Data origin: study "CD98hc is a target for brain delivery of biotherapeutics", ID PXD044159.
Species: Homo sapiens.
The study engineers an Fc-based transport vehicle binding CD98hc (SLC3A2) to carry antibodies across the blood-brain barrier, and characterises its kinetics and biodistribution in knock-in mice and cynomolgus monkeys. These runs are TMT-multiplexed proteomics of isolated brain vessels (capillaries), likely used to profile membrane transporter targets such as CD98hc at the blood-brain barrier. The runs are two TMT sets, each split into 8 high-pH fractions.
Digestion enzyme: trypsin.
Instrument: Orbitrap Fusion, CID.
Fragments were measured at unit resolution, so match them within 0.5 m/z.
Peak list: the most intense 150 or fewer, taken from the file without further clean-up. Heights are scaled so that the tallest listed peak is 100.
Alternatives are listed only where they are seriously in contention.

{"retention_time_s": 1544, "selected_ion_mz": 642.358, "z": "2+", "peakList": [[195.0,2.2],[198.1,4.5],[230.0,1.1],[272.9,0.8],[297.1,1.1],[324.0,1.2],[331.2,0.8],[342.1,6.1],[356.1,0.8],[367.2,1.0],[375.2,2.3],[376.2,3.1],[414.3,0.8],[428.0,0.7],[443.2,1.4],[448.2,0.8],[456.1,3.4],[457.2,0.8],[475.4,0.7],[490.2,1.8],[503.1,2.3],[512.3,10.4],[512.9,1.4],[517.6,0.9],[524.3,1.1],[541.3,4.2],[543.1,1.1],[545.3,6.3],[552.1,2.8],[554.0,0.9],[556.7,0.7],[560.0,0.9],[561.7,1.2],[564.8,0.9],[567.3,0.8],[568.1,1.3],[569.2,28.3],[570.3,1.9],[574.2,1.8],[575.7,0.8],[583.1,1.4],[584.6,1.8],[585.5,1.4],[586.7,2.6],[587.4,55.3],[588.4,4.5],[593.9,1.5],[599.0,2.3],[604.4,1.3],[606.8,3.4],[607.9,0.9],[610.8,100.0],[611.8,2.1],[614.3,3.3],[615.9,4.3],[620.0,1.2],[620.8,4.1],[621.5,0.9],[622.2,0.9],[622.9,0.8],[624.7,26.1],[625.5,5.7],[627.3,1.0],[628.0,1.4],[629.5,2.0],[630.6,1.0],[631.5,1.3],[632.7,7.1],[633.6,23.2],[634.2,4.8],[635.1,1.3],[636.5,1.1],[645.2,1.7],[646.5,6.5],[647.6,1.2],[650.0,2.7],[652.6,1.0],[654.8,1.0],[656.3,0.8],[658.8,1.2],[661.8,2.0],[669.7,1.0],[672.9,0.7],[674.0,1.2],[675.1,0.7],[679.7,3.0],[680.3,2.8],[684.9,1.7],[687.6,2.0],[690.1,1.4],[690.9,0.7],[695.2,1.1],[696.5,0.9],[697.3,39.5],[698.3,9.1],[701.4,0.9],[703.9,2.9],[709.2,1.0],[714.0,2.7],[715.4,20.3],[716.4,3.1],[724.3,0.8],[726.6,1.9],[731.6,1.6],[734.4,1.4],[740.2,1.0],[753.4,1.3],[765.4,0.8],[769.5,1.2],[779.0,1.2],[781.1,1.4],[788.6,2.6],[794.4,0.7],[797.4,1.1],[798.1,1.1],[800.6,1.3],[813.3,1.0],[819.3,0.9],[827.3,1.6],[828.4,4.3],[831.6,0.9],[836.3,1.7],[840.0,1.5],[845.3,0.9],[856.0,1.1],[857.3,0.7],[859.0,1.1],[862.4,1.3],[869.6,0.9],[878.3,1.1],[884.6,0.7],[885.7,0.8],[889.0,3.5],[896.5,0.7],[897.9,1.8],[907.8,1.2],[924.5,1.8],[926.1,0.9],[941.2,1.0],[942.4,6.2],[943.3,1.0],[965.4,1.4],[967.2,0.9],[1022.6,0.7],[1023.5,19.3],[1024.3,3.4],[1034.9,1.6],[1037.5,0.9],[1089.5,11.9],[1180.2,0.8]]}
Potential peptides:
* GHFNIQPNK[+229.1629] (0.99)
Calculated mass: 1282.6985 Da | Matched intensity: 39% | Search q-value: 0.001 | Organism: Homo sapiens | Observed mass: 1282.701 Da
Fragment ions:
  195.0 b2
  342.1 b3
  376.2 y1
  456.1 b4
  457.2 b4 isotope
  541.3 a5
  545.3 y7^2
  552.1 b5-NH3
  569.2 b5
  570.3 b5 isotope
  587.4 y3
  588.4 y3 isotope
  633.6 p-H2O^2
  680.3 b6-NH3
  697.3 b6
  715.4 y4
  716.4 y4 isotope
  828.4 y5
  942.4 y6
  943.3 y6 isotope
  1089.5 y7